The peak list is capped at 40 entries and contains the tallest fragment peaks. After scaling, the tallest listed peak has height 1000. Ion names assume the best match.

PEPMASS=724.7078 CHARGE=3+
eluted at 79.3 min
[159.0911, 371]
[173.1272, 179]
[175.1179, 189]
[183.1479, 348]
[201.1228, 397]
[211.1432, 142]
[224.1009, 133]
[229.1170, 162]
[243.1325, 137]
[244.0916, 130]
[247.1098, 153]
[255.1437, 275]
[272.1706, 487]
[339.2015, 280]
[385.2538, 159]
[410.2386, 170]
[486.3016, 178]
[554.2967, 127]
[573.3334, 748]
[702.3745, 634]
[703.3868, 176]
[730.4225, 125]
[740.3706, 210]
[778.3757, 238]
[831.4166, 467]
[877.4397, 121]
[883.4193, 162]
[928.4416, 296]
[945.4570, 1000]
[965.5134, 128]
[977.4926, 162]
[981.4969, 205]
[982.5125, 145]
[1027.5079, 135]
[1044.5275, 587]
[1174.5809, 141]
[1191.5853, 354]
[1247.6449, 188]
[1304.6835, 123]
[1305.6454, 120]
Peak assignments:
  175.1179 y1
  272.1706 y2
  385.2538 y3
  486.3016 y4
  573.3334 y5
  702.3745 y6
  831.4166 y7
  945.4570 y8
  1044.5275 y9
  1191.5853 y10
  1304.6835 y11
  740.3706 b7
  255.1437 y2-NH3
  928.4416 y8-NH3
  1027.5079 y9-NH3
  224.1009 b3-H2O
  183.1479 int(PI-CO)
  211.1432 int(PI)
  244.0916 int(NE)
  339.2015 int(PIQ)
  410.2386 int(PIQA)
  159.0911 immonium W
Best candidate: GSPIQAWQLFVNEESTIPR (confidence 99%)
PTMs: none | Elemental formula: C98H150N26O30 | Precursor error: +0.2 ppm | Intensity explained: 71% | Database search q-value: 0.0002 | Source protein: Polymeric immunoglobulin receptor (PIGR, P01833) | Residues: 336-354 | Specificity: one end was not made by the enzyme | Residues whose order the peaks leave open: G1-W7

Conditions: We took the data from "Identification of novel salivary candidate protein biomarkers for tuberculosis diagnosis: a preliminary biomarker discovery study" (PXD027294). Sample from Homo sapiens. Salivary proteins methanol/chloroform precipitated, FASP trypsin digestion, C18 desalting; nanoLC C18 (60 min 6-40% acetonitrile gradient) on Q Exactive Orbitrap, top-10 data-dependent acquisition, positive mode. Digest: trypsin. Instrument and fragmentation method: Q Exactive, HCD.